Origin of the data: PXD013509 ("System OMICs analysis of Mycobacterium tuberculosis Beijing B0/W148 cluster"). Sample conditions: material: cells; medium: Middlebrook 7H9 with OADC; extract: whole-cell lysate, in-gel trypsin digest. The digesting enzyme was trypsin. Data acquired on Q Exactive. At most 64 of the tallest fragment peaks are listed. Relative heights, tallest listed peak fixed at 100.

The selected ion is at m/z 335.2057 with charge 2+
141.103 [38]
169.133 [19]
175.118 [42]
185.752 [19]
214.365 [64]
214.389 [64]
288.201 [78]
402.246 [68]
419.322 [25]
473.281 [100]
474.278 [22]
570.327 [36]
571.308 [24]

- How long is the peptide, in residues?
  It contains 7 residues.

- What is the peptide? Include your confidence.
  VPAGIGR, 0.99

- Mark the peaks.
  169.133 = a2, 175.118 = y1, 402.246 = y4, 473.281 = y5, 570.327 = y6

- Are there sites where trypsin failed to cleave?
  There are none.

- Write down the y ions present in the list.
  y1, y4, y5 and y6.